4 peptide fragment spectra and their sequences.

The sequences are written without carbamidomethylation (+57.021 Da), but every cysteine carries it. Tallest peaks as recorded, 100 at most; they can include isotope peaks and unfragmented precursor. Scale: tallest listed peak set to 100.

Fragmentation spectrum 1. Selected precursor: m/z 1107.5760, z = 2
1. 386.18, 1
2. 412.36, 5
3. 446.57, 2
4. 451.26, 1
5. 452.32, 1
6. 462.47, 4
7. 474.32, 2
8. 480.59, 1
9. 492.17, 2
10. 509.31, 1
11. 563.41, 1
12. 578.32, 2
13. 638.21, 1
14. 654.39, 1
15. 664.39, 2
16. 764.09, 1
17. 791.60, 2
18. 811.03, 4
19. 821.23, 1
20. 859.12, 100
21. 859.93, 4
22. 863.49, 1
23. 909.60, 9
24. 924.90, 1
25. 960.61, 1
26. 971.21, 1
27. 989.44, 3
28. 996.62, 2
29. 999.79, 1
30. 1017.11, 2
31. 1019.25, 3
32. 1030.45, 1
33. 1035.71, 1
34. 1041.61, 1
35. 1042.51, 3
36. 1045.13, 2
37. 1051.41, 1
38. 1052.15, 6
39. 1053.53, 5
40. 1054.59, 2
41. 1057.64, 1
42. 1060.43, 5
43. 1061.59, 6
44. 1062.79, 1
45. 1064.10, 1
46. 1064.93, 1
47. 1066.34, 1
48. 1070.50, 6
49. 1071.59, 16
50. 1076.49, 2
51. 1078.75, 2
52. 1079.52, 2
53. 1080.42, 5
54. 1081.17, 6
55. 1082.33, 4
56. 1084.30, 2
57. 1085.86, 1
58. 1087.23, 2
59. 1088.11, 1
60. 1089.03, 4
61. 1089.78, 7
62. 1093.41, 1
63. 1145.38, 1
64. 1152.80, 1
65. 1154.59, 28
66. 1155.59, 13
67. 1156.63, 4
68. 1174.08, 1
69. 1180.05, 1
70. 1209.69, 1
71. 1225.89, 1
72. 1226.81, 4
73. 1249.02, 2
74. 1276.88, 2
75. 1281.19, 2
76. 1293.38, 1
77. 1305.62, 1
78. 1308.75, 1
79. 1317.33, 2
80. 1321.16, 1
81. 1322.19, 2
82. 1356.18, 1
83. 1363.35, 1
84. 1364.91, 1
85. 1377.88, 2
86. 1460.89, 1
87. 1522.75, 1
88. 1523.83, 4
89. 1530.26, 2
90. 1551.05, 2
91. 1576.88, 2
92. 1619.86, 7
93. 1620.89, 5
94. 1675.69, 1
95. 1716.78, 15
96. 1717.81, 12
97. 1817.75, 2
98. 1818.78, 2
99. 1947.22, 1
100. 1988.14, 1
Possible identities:
* EPVATPPPAEAPPPPQPEPAPK (prob. 99%)
Chemical formula: C102H156N24O31
Matched intensity: 52%
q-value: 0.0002
Residues the ladder does not order: E1-A4, P7-E10, P12-E18, P19-K22
Ions assigned: y17++ 859.12 | y11+ 1154.59 | y17+ 1716.78 | y11+ M+1 1155.59 | y17+ M+1 1717.81 | y18++ 909.60 | y16+ 1619.86 | y16+ M+1 1620.89 | b11+ 1060.43 | y4+ 412.36 | b11-H2O+ 1042.51 | b10+ 989.44

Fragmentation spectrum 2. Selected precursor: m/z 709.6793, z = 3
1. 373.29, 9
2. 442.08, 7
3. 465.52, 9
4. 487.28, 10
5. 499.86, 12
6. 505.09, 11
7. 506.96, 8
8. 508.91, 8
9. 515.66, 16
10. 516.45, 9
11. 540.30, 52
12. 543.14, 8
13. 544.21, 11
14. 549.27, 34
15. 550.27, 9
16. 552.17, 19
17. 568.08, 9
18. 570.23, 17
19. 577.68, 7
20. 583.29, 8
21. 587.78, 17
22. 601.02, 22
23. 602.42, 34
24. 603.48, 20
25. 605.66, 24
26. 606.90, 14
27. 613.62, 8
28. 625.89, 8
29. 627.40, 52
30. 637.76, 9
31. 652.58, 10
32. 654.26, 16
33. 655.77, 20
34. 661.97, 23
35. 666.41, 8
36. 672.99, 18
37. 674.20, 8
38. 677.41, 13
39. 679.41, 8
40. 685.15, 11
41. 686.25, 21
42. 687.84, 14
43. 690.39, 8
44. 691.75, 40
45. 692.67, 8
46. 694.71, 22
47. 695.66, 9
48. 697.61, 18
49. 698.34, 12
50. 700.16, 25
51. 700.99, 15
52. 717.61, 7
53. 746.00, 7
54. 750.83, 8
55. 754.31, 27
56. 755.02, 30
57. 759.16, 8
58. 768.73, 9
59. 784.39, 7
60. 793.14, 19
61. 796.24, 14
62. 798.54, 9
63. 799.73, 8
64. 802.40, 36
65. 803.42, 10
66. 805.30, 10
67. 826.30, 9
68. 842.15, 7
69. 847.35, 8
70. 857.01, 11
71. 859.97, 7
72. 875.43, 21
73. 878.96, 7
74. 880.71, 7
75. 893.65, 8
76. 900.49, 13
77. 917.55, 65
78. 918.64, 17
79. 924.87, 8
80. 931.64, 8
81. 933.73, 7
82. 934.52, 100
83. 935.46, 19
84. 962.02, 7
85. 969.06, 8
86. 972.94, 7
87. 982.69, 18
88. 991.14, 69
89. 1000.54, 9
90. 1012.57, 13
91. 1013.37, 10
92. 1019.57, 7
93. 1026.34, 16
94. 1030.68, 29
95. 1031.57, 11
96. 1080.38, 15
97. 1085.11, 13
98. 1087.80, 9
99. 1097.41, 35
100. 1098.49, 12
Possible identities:
* FGNENAYETAIDSLDNLLK (prob. 99%)
Chemical formula: C93H143N23O34
Matched intensity: 31%
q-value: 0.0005
Residues the ladder does not order: F1-G2, N3-Y7, E8-T9, S13-L14, L18-K19
Ions assigned: b17++ 934.52 | y8+ 917.55 | b10-H2O++ 540.30 | y7+ 802.40 | b10+ 1097.41 | b10++ 549.27 | y5+ 602.42 | y9+ 1030.68 | y8+ M+1 918.64 | b9+ 1026.34 | b7+ 796.24 | b10+ M+1 1098.49 | y9+ M+1 1031.57 | y4+ 487.28 | y7+ M+1 803.42 | y3+ 373.29 | y12++ 666.41 | y17++ 962.02

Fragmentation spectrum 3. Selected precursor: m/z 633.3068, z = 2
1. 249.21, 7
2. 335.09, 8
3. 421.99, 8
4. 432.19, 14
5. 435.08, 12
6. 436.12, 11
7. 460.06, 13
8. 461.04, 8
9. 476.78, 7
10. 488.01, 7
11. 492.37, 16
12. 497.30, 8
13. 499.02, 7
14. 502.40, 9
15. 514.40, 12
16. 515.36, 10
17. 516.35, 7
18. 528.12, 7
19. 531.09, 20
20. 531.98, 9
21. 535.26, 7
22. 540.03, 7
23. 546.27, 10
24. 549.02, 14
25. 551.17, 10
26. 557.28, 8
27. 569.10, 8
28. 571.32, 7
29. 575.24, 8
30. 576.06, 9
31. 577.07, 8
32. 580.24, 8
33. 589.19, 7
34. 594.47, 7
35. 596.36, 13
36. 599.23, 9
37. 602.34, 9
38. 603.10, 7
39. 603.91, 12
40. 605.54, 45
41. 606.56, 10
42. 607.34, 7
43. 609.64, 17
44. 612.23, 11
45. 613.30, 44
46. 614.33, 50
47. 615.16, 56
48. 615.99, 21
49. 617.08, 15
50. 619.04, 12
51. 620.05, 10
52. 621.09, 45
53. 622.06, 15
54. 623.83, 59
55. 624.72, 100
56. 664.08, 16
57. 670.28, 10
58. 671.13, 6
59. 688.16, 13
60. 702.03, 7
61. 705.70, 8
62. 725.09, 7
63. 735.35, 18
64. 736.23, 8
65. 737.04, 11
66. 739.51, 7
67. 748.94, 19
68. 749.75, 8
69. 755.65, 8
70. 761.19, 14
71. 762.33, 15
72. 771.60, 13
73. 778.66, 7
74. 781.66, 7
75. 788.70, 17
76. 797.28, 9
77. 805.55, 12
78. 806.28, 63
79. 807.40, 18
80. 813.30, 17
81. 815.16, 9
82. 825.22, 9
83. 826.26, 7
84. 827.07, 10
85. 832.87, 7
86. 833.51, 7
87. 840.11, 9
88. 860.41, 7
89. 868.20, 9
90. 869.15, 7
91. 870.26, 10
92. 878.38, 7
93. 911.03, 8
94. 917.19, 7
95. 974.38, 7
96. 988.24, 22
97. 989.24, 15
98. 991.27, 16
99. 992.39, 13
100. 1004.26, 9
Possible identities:
* NCNAAVSLFNR (prob. 95%)
Chemical formula: C52H84N18O17S
Matched intensity: 19%
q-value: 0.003
Residues the ladder does not order: N1-C2, N3-A4, V6-S7, L8-R11
Ions assigned: y7+ 806.28 | precursor-H2O++ 623.83 | b5+ 531.09 | y7+ M+1 807.40 | y6+ 735.35 | b8-NH3+ 813.30 | y9+ 991.27 | y4+ 549.02 | b4+ 460.06 | b5+ M+1 531.98 | y6+ M+1 736.23 | y9-NH3+ 974.38 | y8-NH3+ 860.41

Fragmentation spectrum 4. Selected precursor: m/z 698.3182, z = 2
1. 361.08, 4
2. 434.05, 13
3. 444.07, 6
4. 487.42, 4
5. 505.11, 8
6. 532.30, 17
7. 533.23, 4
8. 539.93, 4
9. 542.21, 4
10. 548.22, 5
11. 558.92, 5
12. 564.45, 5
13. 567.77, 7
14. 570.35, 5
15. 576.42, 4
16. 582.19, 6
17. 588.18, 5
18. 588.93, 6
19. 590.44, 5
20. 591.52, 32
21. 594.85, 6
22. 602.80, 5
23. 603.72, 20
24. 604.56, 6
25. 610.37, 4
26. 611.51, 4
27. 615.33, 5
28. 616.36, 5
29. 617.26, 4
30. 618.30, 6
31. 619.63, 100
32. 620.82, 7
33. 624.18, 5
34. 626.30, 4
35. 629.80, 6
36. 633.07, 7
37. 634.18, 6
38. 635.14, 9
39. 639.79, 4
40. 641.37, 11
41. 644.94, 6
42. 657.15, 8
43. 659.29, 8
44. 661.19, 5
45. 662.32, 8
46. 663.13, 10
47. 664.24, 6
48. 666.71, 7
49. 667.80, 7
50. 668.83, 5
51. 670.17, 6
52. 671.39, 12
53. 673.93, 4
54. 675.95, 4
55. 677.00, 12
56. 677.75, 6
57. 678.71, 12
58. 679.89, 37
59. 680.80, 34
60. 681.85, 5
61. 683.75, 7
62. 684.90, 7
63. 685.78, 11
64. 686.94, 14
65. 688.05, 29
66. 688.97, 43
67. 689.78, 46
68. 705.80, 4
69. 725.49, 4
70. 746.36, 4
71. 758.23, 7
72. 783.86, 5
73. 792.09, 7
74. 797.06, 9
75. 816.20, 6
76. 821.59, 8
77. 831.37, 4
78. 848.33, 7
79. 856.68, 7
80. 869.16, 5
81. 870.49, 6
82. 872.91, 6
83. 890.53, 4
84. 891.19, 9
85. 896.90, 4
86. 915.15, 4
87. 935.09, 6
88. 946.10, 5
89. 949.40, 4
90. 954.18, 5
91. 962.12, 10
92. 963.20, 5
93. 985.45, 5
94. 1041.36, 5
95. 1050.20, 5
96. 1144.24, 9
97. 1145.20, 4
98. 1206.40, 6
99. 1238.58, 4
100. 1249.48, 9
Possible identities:
* (+42.01)-M(+15.99)EQTDEVASLSK (prob. 99%)
Chemical formula: C56H94N14O25S
Matched intensity: 18%
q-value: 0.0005
Residues the ladder does not order: E2-Q3, S9-S11
Ions assigned: precursor-H2O++ 688.97 | y11++ 603.72 | y4+ 434.05 | b8+ 962.12 | b5+ 663.13 | b7+ 891.19 | b11+ 1249.48 | a5+ 635.14 | b10-H2O+ 1144.24 | y5+ 505.11 | b6+ 792.09 | y8+ 848.33 | y11+ 1206.40 | b8+ M+1 963.20 | y9+ 949.40

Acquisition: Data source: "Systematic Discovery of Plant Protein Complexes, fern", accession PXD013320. Taxonomy: Ceratopteris richardii. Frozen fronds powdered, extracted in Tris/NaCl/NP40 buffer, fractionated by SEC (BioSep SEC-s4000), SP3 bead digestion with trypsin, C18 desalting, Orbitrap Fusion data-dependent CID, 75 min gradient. Protease: trypsin. The data come from Orbitrap Fusion. Fragment tolerance: 0.5 m/z.